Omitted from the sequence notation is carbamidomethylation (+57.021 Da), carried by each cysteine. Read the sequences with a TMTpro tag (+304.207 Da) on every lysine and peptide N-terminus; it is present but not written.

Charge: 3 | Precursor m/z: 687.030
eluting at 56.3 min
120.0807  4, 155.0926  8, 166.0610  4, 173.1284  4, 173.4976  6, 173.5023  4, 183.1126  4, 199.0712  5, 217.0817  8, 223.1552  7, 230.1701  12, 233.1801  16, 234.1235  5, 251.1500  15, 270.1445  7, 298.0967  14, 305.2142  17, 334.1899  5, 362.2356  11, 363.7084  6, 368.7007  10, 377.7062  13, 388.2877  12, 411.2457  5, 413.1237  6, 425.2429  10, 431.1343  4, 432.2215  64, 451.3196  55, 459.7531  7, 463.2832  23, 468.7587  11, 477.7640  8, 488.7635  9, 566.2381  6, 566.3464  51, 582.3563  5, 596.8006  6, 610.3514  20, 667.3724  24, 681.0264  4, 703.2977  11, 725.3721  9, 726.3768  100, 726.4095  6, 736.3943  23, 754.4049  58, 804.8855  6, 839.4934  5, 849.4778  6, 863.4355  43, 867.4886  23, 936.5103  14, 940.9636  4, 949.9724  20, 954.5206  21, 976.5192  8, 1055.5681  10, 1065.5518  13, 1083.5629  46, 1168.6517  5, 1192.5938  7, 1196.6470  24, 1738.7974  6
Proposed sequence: GTFGSLSELHCDK
Confidence: 0.99
Modified residues: only the fixed ones
Elemental formula: C77[13C]14H145N19[15N]4O28S
Calculated mass: 2058.0701 Da
Explained intensity: 79%
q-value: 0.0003
Order not fixed by the main ion series: none
Assignments: y1 at 451.3196, y2 at 566.3464, y3 at 726.3768, y4 at 863.4355, y4++ at 432.2215, y5 at 976.5192, y5++ at 488.7635, y7 at 1192.5938, y7++ at 596.8006, y10++ at 725.3721, b1 at 362.2356, b2 at 463.2832, b3 at 610.3514, b4 at 667.3724, b5 at 754.4049, b6 at 867.4886, b7 at 954.5206, b8 at 1083.5629, b9 at 1196.6470, b12++ at 804.8855, b5-H2O at 736.3943, b6-H2O at 849.4778, b7-H2O at 936.5103, b8-H2O at 1065.5518, a3 at 582.3563, a5 at 726.4095, a6 at 839.4934, a8 at 1055.5681, a9 at 1168.6517, precursor-H2O+++ at 681.0264, internal-SE-H2O at 199.0712, internal-SE at 217.0817, internal-LH-CO at 223.1552, internal-LH at 251.1500, internal-HC at 298.0967, internal-HCD at 413.1237, Imm-F at 120.0807, intact tag at 305.2142

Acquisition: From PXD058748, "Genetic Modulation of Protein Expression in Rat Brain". Species sampled: Rattus norvegicus. The sample: material: whole brain. The proteins underwent trypsin digestion. The measurements used Orbitrap Fusion as the mass spectrometer and HCD for fragmentation.